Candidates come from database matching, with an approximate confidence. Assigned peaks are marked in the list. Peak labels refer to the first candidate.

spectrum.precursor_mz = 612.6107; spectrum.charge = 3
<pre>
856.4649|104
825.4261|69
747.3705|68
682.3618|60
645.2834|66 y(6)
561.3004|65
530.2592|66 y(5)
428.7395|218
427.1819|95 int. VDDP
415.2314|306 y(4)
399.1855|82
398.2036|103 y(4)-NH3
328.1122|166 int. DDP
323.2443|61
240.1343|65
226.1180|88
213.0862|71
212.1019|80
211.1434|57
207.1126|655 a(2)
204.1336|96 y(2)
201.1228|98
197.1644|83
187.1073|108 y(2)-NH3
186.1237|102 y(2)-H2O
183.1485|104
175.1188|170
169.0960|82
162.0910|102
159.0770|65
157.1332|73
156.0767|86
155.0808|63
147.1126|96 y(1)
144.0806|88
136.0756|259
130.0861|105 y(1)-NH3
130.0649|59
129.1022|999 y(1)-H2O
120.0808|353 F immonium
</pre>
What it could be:
- SFDGGKGWEQVDDPNGK	very likely
Modified residues: none; Formula: C79H114N22O29; Calculated monoisotopic mass: 1834.8122 Da; Explained intensity: 58%; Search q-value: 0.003; Neutral mass: 1834.810 Da; Order not shown by the fragments: S1-V11, P14-N15

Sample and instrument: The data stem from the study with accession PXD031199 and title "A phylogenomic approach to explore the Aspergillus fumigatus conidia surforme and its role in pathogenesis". Sample details: material: conidial surface peptides (trypsin shaving); medium: potato dextrose agar. Cleavage enzyme: trypsin. MS used: Q Exactive HF.